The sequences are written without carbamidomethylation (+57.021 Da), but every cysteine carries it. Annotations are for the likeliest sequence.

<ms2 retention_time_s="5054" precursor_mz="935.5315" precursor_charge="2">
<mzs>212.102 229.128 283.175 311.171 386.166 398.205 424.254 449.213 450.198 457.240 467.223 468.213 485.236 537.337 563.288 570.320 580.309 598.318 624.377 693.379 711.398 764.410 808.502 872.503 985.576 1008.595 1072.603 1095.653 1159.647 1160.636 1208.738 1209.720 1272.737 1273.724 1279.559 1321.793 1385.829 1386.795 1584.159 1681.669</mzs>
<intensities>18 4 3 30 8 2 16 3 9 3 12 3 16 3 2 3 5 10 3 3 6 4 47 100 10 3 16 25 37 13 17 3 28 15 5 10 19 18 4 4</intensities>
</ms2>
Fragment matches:
212.102	int PN
311.171	int PNV
386.166	b4
398.205	int SPNV
424.254	int PNVI
457.240	a5
467.223	b5-H2O
468.213	b5-NH3
485.236	b5
537.337	int PNVII
570.320	a6
580.309	b6-H2O
598.318	b6
693.379	b7-H2O
711.398	b7
808.502	y8-CH4SO
872.503	y8
985.576	y9
1072.603	y10
1095.653	y11-CH4SO
1159.647	y11
1208.738	y12-CH4SO
1272.737	y12
1385.829	y13
Sequence: SSPNVIISSLPGLM[Oxidation]VAIR
Estimated confidence: good
PTMs: oxidation on M14; Elemental formula: C82H144N22O25S; Calculated mass: 1869.0394 Da; Mass error: +4.9 ppm; Matched intensity: 81%; Bond coverage: 7 of 17; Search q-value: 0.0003; Source protein: Male fertility factor kl3 (kl-3, A8Y5B7); Residues: 378-395; Protein's organism: Drosophila melanogaster; Observed mass: 1869.048 Da; Order not shown by the fragments: S1-N4, P11-R18

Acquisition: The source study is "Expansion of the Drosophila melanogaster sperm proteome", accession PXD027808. Biological source: Drosophila melanogaster. Experimental condition: strain: w1118; material: sperm from seminal vesicles; time: 7 days old; medium: cornmeal medium. The proteins had been digested by trypsin. MS/MS acquired on Q Exactive.